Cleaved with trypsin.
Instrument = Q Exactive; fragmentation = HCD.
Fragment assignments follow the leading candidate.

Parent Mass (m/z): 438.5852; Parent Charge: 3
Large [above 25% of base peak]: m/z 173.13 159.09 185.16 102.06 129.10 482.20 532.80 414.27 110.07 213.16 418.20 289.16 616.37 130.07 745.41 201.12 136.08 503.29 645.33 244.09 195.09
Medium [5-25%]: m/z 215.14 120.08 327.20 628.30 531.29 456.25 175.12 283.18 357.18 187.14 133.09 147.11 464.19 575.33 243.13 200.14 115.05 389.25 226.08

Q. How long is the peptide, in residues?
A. A total of 10 residues.

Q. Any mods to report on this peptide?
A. Yes; a diglycine remnant of ubiquitin on K9.

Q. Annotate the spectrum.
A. {"y1": 147.11, "y2": 389.25, "y3": 503.29, "y4": 616.37, "y5": 745.41, "b2": 213.16, "b4": 456.25, "y1-H2O": 129.10, "a2": 185.16, "LEN internal": 357.18, "Imm-E": 102.06}

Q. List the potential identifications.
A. VLENIELNK(gg)K
Assignment confidence: near certain

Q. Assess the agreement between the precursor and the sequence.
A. Against the calculated m/z of 438.5856, the error is -1.0 ppm.

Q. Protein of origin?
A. Eukaryotic translation initiation factor 3 subunit L (Eif3l, Q8QZY1), residues 293 to 302.

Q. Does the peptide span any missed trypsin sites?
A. Zero.

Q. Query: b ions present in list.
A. b2 and b4.